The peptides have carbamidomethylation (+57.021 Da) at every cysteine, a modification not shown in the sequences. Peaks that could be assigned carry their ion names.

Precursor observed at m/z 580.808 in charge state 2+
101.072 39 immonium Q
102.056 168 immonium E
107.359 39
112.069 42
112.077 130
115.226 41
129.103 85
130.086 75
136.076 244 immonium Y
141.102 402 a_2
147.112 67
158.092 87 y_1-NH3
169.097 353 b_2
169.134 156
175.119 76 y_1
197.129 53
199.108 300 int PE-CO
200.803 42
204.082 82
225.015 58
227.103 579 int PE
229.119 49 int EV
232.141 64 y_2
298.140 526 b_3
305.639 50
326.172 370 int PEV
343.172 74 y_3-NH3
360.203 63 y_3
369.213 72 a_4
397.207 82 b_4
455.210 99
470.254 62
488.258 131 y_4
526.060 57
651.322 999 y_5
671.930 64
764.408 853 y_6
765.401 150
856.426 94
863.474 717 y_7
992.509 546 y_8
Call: APEVIYQQGR 99%
Chemical formula: C51H81N15O16
Intensity explained: 82%
Backbone bonds with an ion: 8 of 9
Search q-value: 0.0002
Measured neutral mass: 1159.601 Da
Order taken from the database: A1-P2

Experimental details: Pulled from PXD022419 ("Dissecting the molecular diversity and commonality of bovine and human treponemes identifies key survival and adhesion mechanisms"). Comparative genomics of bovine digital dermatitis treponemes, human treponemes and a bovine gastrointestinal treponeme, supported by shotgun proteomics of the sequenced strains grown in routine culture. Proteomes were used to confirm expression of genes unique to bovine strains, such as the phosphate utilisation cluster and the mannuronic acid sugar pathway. The sample: organism: Treponema pedis; material: cell pellet. Protein cleavage by trypsin. The measurements were made on Q Exactive.